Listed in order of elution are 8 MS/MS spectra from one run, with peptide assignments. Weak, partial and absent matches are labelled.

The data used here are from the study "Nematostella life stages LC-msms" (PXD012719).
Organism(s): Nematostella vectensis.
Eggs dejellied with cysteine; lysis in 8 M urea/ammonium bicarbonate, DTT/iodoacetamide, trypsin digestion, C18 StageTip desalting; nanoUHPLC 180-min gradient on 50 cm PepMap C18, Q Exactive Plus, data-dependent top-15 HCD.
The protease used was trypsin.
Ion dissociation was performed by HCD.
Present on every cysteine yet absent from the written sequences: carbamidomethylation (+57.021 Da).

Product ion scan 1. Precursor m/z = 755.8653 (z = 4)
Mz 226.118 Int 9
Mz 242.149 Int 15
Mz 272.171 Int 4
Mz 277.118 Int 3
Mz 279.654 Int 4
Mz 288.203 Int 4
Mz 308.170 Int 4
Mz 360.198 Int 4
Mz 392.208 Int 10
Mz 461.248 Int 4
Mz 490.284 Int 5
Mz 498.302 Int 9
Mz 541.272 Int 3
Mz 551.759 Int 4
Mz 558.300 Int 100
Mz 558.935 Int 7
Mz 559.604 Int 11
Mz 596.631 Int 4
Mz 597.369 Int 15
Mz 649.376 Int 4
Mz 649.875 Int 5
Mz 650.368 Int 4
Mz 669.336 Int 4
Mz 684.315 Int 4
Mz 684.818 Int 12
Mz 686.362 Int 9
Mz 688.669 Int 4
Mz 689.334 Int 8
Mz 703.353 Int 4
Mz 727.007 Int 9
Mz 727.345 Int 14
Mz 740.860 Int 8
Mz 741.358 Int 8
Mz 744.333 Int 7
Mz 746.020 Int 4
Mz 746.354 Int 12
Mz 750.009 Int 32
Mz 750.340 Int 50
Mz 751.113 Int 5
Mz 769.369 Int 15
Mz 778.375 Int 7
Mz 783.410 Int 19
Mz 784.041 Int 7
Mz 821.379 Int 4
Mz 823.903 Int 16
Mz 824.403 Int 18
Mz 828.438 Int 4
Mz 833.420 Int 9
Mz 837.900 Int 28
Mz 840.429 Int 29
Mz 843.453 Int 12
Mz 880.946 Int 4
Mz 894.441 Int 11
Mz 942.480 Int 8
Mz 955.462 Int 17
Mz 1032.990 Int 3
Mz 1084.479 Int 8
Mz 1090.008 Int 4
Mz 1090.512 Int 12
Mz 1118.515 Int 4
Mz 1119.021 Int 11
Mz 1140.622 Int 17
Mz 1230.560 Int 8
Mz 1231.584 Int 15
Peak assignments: y3 360.198, y4 461.248, y5 558.300, y5^2 279.654, y6 686.362, y7 783.410, y7^2 392.208, y8 840.429, y9 955.462, y13^2 741.358, b4 498.302, b5 597.369, b7 828.438, b8 942.480, b9^2 551.759, b11 1230.560, b12^2 684.315, b13^2 740.860, b14^2 769.369, b15^2 837.900, b15^3 558.935, b16^2 894.441, b16^3 596.631, b18^3 688.669, b19^2 1090.008, b19^3 727.007, b20^2 1118.515, b20^3 746.020, b21^3 778.375, y5-NH3 541.272, y6-NH3 669.336, precursor-NH3^4 751.113, int. PQ 226.118, int. FE 277.118, int. HLG 308.170, b12^2 isotope 684.818, b19^3 isotope 727.345, b20^3 isotope 746.354, b19^2 isotope 1090.512, b20^2 isotope 1119.021
ID: RIEVVCANCGAHLGHLFEDGPQPTGQR selected as M+2 (high)
Intensity explained: 63%

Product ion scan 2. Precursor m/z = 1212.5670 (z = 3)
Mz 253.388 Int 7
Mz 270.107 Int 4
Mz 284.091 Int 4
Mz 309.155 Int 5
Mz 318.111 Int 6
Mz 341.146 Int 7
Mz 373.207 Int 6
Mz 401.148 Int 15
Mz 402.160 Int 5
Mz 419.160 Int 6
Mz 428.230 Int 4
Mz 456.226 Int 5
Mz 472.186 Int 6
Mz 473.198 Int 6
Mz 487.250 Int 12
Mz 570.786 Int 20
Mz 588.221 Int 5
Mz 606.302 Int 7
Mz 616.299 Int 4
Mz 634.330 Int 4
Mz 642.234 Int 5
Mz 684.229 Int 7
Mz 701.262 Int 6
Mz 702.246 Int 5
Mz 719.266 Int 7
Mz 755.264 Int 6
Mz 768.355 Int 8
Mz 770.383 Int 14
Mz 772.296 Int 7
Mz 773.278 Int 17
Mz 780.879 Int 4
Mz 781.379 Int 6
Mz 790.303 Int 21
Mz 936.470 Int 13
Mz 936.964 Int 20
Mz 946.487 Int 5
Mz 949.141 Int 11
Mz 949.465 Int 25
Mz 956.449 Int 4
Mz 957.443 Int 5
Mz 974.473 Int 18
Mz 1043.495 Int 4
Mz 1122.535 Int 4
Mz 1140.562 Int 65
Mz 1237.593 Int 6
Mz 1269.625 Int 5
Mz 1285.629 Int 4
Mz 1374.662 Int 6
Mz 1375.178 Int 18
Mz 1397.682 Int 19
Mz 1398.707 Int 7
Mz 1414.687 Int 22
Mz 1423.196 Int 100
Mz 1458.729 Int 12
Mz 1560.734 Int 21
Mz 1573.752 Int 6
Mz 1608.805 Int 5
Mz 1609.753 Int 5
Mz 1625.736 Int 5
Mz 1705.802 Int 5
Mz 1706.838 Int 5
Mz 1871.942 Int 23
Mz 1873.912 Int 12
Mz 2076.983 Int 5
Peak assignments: y3 373.207, y4 487.250, y5 616.299, y9 1043.495, y10 1140.562, y10^2 570.786, y11^2 606.302, y12 1397.682, y13 1560.734, y13^2 780.879, y16 1871.942, y16^2 936.470, y24^2 1374.662, y25^2 1423.196, y26^2 1458.729, b3 318.111, b4 419.160, b7 719.266, b8 790.303, y10-H2O 1122.535, y25-NH3^2 1414.687, b4-H2O 401.148, b5-H2O 472.186, b7-H2O 701.262, b7-NH3 702.246, b8-H2O 772.296, b8-NH3 773.278, int. PPN 309.155, int. ENP 341.146, int. TAND 402.160, int. PPNF 456.226, y13^2 isotope 781.379, y16^2 isotope 936.964
ID: MDATANDAPPNFSVQGFPTIYWAPANNKENPEK selected as M+1 (fairly high)
Intensity explained: 68%

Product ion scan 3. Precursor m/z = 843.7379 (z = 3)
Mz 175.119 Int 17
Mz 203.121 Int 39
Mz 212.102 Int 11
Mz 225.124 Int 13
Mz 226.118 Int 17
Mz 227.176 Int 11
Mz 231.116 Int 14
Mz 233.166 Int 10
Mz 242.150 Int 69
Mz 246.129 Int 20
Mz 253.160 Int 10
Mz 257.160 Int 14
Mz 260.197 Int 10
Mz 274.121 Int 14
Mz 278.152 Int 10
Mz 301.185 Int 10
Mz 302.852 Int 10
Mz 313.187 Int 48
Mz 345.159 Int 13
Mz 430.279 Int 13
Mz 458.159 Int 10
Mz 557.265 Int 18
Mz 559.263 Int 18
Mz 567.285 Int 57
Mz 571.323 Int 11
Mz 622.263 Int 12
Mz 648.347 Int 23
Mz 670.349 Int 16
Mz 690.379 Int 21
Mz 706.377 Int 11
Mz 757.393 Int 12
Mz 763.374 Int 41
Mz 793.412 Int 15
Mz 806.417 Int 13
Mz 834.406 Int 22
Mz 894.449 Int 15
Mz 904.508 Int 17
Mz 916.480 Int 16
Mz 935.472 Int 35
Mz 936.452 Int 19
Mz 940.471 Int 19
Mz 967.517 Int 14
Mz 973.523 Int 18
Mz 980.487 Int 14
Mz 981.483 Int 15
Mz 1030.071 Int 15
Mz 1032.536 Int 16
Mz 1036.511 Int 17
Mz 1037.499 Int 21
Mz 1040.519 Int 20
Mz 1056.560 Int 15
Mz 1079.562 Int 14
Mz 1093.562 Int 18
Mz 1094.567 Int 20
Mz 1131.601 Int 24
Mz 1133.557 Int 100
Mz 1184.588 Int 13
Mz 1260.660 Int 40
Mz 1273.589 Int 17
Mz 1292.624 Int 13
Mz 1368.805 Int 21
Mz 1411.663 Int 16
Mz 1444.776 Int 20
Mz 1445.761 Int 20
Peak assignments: y1 175.119, y4 430.279, y6 648.347, y7 763.374, y8 834.406, y9 935.472, y10 1036.511, y11 1133.557, y11^2 567.285, y2-NH3 257.160, b5-H2O 557.265, b6-H2O 670.349
ID: STLSWIGFSEEGTPTTADSMGVVR selected as M+1 (fairly high)
Intensity explained: 29%

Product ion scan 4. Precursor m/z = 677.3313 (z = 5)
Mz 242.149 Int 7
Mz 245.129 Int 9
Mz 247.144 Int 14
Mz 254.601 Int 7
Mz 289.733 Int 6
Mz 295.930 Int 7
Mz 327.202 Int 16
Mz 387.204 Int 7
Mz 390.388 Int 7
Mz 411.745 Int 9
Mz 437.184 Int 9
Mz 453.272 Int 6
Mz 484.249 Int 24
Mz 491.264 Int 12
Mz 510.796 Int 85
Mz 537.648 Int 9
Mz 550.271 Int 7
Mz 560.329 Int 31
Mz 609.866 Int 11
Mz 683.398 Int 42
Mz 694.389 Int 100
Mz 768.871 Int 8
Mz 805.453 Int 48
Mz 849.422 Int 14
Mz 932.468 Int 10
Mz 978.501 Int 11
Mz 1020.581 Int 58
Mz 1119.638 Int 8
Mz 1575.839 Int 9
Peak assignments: y3 387.204, y4 484.249, y6 694.389, y7^2 411.745, y9 1020.581, y9^2 510.796, y10 1119.638, y10^2 560.329, y11^2 609.866, y12^2 683.398, y14^2 805.453, b4 550.271, b6 849.422, y8-H2O^2 453.272, b7-H2O 932.468, int. PF 245.129, int. FV 247.144, int. PTK 327.202, int. LYC 437.184, int. PFFV 491.264
ID: LLYCLWTCMGQDDDPFFVVPTKPLPPDR selected as M+2 (fairly high)
Intensity explained: 88%

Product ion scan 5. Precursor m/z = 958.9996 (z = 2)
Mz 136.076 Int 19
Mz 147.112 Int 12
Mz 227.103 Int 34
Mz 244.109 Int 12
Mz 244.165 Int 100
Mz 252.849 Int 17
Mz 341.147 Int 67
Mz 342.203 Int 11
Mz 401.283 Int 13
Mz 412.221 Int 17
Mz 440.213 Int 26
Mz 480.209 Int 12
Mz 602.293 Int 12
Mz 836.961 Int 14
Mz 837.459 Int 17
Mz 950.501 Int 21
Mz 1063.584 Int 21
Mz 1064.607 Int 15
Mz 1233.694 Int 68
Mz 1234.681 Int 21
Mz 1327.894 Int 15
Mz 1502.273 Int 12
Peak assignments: y1 147.112, y2 244.165, y8 950.501, y9 1063.584, y11 1233.694, y15^2 836.961, b2 244.109, int. PE 227.103, int. PEN 341.147, int. PENV 440.213, imm. Y 136.076, y15^2 isotope 837.459
ID: GWPENVGILAMELYVPK selected as M+1 (fairly high)
Intensity explained: 74%

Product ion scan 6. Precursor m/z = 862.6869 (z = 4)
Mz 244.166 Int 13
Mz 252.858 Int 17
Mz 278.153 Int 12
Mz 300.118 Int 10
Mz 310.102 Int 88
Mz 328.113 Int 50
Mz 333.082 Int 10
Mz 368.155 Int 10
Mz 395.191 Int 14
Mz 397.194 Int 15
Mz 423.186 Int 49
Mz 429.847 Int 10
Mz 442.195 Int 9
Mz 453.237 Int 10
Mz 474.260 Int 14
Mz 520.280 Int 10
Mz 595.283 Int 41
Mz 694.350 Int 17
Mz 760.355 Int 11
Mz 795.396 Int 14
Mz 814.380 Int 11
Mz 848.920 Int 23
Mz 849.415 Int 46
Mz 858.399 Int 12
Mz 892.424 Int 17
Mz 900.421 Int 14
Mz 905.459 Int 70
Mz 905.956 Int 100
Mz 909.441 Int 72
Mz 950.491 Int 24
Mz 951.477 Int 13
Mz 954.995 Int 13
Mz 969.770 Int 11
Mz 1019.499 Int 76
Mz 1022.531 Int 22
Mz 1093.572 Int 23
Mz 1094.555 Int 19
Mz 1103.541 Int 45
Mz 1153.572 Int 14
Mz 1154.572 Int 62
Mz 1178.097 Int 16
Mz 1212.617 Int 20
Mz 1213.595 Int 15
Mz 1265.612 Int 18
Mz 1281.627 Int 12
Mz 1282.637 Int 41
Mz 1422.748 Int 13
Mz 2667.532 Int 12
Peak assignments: y5 595.283, y6 694.350, y7 795.396, y8 909.441, y9 1022.531, y10 1093.572, b7 814.380, b15^2 848.920, b16^2 905.459, b18^2 1019.499, b20^2 1103.541, b22^2 1212.617, y8-NH3 892.424, b20-H2O^2 1094.555, int. TEH 368.155, b15^2 isotope 849.415, b16^2 isotope 905.956
ID: DFTEHLAGAMWRPAIIPMPAFAINTVFGSER selected as M+2 (fairly high)
Intensity explained: 50%

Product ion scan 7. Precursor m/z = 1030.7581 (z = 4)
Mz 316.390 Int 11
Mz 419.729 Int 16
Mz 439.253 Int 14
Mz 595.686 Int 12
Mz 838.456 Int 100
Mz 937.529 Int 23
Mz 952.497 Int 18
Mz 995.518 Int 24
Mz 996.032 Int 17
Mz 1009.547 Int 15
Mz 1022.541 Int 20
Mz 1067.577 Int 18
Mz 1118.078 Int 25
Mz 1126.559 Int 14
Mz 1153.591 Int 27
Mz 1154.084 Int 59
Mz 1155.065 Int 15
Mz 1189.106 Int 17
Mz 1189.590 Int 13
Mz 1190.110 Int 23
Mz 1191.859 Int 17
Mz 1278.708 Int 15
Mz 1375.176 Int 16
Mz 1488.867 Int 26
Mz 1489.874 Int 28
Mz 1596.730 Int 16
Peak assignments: y7 838.456, y7^2 419.729, y8 937.529, y11 1278.708, y13 1488.867, y18^2 995.518, y22^2 1153.591, y23^2 1189.106, y19-NH3^2 1022.541, y22^2 isotope 1154.084, y13 isotope 1489.874
ID: LLYECNPM[+15.9949]AYVIEQAGGMASDGNQPILDIVPTSLHQR selected as M+3 (low)

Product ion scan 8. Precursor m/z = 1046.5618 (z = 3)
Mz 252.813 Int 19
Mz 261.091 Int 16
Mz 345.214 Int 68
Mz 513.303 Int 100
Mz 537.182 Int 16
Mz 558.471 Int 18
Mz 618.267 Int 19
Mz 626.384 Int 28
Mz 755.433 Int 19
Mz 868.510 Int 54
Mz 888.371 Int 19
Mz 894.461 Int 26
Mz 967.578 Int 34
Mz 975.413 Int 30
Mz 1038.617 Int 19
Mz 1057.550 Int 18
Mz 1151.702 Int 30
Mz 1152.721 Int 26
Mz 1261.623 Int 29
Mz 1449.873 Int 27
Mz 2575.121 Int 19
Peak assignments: y3 345.214, y5 513.303, y6 626.384, y7 755.433, y8 868.510, y9 967.578, y10 1038.617, y11 1151.702, y14 1449.873, b2 261.091, b8 888.371, b9 975.413
ID: MEIDEQAASPVFQQINAILAVLELPAPTK selected as M+1 (fairly high)
Intensity explained: 70%